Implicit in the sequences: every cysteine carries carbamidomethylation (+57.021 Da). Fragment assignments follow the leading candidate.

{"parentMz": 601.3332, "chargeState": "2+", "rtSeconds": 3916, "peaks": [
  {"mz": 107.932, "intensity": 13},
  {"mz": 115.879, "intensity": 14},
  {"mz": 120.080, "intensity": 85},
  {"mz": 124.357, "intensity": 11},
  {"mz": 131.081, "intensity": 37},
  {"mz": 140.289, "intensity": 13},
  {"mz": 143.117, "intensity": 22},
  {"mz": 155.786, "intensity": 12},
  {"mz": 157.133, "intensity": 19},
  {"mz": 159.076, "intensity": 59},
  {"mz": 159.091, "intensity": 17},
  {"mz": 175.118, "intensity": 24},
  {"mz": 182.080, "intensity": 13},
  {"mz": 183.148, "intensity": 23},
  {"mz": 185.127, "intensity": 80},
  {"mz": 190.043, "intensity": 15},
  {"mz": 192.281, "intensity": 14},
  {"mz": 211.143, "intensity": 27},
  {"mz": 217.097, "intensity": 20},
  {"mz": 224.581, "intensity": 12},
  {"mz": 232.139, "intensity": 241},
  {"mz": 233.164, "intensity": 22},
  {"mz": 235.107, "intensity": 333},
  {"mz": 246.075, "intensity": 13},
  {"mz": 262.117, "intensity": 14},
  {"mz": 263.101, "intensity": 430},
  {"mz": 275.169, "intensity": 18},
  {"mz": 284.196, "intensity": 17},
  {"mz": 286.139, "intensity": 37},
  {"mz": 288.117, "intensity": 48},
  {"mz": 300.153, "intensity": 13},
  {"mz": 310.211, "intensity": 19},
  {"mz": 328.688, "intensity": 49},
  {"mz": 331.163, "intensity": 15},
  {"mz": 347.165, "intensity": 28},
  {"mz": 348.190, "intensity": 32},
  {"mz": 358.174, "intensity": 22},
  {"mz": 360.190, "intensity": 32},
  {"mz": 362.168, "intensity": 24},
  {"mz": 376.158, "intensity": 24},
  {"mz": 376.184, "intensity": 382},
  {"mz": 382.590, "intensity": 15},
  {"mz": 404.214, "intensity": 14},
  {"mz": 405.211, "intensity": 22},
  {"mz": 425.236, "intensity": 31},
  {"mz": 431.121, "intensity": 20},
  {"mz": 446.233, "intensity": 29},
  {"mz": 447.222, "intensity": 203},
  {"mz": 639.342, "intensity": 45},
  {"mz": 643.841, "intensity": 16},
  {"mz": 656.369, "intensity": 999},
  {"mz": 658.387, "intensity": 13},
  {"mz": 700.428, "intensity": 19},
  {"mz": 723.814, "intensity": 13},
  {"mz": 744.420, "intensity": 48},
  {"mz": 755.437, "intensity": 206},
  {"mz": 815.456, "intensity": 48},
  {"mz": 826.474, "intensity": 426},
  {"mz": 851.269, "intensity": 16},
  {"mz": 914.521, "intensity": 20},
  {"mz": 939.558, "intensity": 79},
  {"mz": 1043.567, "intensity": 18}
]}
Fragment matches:
mz,ion
175.12,y_1 +R
232.14,y_2 +G
347.17,y_3 +D
446.23,y_4 +V
656.37,y_6 +PL
328.69,y_6^2
755.44,y_7 +V
826.47,y_8 +A
939.56,y_9 +I
263.10,b_2 +DF
376.18,b_3 +I
447.22,b_4 +A
639.34,y_6-NH3
358.17,b_3-H2O
235.11,a_2
348.19,a_3
157.13,int(IA-CO)
183.15,int(PL-CO)
185.13,int(IA)
211.14,int(PL)
284.20,int(IAV)
310.21,int(VPL)
425.24,int(PLVD)
120.08,imm. F
Proposed sequence: DFIAVPLVDGR, near certain, 99%
Mass error: +1.3 ppm
Intensity explained: 82%
From protein: Protocadherin-like protein (LOC116305383, A0A6P8IZC5)
Position in protein: 3655-3665
Neutral mass: 1200.652 Da
Order not fixed by the main ion series: D1-F2, P6-L7

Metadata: This sample is of Actinia fragacea origin. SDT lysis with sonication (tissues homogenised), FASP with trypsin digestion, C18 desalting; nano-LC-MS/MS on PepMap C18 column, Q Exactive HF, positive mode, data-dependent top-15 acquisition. The protease used was trypsin. Measured on Q Exactive HF.